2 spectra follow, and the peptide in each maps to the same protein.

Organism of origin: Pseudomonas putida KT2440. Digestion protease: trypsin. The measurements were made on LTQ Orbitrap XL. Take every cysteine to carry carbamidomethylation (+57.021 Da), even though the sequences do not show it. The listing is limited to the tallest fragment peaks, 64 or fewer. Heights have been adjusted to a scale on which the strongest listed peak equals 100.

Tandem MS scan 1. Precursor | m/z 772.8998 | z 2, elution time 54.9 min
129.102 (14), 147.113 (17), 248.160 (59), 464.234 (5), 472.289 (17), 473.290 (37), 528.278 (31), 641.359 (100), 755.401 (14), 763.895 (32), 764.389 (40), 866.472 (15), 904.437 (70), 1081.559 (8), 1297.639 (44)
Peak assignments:
- b5, 641.36
- y8, 904.44
- y2, 248.16
- b11, 1297.64
- prec-NH3(2+), 764.39
- prec-H2O(2+), 763.90
- b4, 528.28
- y1, 147.11
- b7, 866.47
- y1-H2O, 129.10
- b9, 1081.56
- y4, 464.23
Top hit: LREEIPQTNSETK
Assignment confidence: 0.99

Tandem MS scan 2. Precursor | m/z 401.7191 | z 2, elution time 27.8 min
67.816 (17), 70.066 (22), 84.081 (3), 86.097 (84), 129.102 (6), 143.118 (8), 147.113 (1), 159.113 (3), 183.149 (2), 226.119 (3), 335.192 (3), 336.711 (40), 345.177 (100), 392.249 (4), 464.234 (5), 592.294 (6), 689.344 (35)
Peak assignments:
- y6(2+), 345.18
- imm(L/I), 86.10
- y6, 689.34
- imm(P), 70.07
- y1-H2O, 129.10
- y5, 592.29
- y4, 464.23
- PQ internal, 226.12
- imm(K-NH3), 84.08
- y3, 335.19
- a2, 183.15
- y1, 147.11
Top hit: IPQETSK
Assignment confidence: 0.99

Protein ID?
DNA-directed RNA polymerase subunit beta' (rpoC, Q88QP1).

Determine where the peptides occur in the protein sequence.
LREEIPQTNSETK (201-213), IPQETSK (1124-1130).

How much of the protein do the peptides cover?
Sequence coverage is 1% (20 of 1399 residues).